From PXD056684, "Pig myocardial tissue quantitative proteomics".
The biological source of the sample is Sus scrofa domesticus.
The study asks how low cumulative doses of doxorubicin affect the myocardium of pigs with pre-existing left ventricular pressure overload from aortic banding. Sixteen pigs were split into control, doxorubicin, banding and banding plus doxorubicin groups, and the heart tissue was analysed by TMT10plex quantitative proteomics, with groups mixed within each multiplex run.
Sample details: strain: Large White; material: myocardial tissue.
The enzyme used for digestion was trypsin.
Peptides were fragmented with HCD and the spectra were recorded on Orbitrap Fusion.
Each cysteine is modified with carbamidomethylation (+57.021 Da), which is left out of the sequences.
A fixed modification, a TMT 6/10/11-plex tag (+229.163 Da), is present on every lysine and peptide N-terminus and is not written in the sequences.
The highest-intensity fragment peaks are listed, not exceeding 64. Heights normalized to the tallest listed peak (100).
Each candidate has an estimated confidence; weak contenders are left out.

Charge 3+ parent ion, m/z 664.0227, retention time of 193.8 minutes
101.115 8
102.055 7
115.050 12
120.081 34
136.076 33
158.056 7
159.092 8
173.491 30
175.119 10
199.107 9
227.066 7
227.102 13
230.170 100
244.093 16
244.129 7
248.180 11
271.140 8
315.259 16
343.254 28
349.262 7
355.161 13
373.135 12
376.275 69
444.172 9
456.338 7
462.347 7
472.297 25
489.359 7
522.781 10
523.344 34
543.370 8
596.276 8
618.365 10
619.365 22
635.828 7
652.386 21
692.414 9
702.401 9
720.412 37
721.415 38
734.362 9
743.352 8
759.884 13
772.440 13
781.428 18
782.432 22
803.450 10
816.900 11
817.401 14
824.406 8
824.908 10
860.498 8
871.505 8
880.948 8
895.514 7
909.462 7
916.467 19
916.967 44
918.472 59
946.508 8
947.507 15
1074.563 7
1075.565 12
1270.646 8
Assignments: no assignments
Assignment: unknown